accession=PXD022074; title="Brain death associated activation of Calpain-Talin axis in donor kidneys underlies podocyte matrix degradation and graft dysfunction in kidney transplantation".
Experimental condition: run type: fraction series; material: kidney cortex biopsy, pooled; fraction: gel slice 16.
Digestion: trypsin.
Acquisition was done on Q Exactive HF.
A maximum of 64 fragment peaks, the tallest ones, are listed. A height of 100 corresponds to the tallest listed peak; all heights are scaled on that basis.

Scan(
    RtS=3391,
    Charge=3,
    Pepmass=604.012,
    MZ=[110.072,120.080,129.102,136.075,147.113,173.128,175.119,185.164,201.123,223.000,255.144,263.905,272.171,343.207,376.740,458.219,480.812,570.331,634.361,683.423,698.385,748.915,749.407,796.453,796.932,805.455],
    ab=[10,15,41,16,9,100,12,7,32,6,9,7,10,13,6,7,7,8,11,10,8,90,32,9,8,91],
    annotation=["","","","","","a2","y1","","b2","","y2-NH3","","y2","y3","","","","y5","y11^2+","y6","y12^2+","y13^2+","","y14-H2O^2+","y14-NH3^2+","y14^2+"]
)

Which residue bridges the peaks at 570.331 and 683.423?
The spacing of 113.092 matches leucine or isoleucine (L/I), whose residue mass is 113.084.

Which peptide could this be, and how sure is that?
  SLLTQLRAEDLNIAPR 99%